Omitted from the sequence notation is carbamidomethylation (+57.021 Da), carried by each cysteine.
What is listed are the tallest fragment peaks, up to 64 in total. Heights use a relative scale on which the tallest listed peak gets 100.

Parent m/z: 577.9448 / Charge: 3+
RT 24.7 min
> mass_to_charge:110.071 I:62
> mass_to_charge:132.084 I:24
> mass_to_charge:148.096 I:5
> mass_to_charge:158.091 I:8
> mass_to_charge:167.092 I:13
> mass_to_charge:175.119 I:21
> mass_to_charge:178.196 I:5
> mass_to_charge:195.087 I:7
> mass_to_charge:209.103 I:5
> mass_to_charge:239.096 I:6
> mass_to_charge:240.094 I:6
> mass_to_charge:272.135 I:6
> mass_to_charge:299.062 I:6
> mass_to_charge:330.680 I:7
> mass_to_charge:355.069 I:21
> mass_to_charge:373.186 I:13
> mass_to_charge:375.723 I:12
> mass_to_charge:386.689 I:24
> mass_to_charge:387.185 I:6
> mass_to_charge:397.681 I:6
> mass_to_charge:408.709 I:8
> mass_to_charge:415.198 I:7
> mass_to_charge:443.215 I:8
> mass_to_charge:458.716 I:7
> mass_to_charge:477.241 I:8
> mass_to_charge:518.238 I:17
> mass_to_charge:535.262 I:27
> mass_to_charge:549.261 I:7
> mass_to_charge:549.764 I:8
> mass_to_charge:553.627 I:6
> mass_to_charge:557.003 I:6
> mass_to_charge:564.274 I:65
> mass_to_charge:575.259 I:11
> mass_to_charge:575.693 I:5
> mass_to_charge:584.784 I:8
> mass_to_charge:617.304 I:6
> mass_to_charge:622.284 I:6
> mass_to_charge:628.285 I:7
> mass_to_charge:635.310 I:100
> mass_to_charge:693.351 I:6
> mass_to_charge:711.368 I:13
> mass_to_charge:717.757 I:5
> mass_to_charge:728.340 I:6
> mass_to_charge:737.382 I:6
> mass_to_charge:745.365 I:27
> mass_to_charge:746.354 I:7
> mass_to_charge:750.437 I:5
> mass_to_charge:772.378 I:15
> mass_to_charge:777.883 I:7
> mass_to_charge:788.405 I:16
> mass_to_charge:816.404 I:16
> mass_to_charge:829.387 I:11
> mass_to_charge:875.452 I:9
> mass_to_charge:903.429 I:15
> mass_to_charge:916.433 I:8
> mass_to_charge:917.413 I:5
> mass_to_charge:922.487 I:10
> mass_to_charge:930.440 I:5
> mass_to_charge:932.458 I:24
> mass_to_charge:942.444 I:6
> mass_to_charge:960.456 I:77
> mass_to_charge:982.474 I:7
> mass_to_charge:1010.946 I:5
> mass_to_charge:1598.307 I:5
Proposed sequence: [+28.0313]-MRSDGLGASGHASSTNR
Conf.: 90%
Mass error: +0.4 ppm
Share of listed intensity explained: 71%
Protein match: BTB/POZ domain-containing protein 8 (Btbd8, D3YUB6)
Residues: 578-594
Organism: Mus musculus
Stretches of unproven order: M1-D4, L6-G7, S14-N16
Labelled peaks:
175.119 y1
477.241 y4
564.274 y5
635.310 y6
386.689 y7++
829.387 y8
415.198 y8++
458.716 y9++
518.238 b4
575.259 b5
745.365 b7
373.186 b7++
816.404 b8
408.709 b8++
903.429 b9
960.456 b10
549.261 b11++
584.784 b12++
158.091 y1-NH3
272.135 y2-NH3
617.304 y6-H2O
728.340 b7-NH3
443.215 b9-H2O++
942.444 b10-H2O
132.084 a1
788.405 a8
932.458 a10
167.092 int(GH-CO)
195.087 int(GH)
209.103 int(HA)
110.071 immonium H
549.764 b11++ iso1

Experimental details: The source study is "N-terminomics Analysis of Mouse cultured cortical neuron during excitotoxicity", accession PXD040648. The analysed material came from Mus musculus. Recorded for this sample: strain: C57BL/6; material: primary cortical neurons (embryonic, 7 days in vitro); medium: neurobasal medium with B27; extract: N-terminal peptide enrichment (TAILS); fraction: fraction 2. Cleavage enzyme: trypsin. The fragmentation method was HCD, and the measurements were made on LTQ Orbitrap.